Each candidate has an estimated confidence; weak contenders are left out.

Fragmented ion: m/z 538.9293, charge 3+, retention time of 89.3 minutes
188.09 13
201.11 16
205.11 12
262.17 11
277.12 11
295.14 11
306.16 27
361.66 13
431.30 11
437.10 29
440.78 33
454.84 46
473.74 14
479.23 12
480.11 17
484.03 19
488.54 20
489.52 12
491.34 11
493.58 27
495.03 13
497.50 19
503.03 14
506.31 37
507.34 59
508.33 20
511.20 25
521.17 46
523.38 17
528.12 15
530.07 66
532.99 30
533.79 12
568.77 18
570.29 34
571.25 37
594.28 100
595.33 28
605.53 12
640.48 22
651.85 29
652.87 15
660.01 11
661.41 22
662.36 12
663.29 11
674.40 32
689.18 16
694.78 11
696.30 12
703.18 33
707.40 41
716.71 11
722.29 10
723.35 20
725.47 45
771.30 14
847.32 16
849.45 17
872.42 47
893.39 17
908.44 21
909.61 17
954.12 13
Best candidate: PIMHQDWLNGKEF [99%]
Modified residues: none
Chemical formula: C74H107N19O20S
Order not shown by the fragments: P1-I2, M3-H4, Q5-D6, G10-K11
Fragment ions: 295.14 y2; 480.11 y4; 594.28 y5; 707.40 y6; 893.39 y7; 703.18 y11²⁺; 479.23 b4; 722.29 b6; 361.66 b6²⁺; 908.44 b7; 454.84 b7²⁺; 511.20 b8²⁺; 725.47 b12²⁺; 277.12 y2-H2O; 568.77 y9²⁺ or b9²⁺; 532.99 p-H2O³⁺; 595.33 y5+i

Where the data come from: The specimen is from Homo sapiens. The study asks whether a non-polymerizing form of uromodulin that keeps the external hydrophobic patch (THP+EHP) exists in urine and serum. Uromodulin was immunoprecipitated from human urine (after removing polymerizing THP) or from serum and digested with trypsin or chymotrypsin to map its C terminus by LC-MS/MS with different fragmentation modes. The sample: method: Orbitrap Fusion Lumos, chymotrypsin digest, CID. Enzymatic digestion was performed using chymotrypsin. Spectra were acquired by CID fragmentation. MS2 resolution: low (0.5 m/z tolerance).